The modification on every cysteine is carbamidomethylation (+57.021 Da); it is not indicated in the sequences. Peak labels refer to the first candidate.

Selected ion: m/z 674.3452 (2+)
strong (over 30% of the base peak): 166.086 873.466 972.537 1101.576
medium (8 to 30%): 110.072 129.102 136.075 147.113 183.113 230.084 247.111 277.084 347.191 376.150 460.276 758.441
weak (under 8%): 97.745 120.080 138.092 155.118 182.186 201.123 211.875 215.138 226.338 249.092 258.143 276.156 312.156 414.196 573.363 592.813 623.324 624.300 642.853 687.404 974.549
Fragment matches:
* 147.11 = y1
* 276.16 = y2
* 347.19 = y3
* 460.28 = y4
* 573.36 = y5
* 687.40 = y6
* 758.44 = y7
* 873.47 = y8
* 972.54 = y9
* 1101.58 = y10
* 247.11 = b2
* 376.15 = b3
* 129.10 = y1-H2O
* 258.14 = y2-H2O
* 183.11 = b2-CH4SO
* 312.16 = b3-CH4SO
* 249.09 = M[+15.9949]E-CO internal
* 277.08 = M[+15.9949]E internal
* 414.20 = DANL internal
Best hit: VM[+15.9949]EVDANLLAEK
Assignment confidence: 99%
Modifications: oxidation on M2
Theoretical neutral mass: 1346.6752 Da
Matched intensity: 62%
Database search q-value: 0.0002
Stretches of unproven order: V1-M2

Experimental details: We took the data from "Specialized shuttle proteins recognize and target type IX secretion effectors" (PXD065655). Origin (species): Flavobacterium johnsoniae. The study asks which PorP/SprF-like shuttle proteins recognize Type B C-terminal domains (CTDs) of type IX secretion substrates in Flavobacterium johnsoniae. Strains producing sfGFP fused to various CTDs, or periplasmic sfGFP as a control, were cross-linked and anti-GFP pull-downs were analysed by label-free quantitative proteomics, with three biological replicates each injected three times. Sample conditions: strain: CJ1827 (streptomycin-resistant derivative of ATCC 17061); material: cell lysate; medium: Casitone Yeast Extract (CYE); extract: anti-GFP co-immunoprecipitation after DSSO cross-linking. Proteolytic enzyme: trypsin. Which instrument? Q Exactive Plus. The peak lists were processed by MaxQuant, which moves fragments of known charge to their 1+ m/z.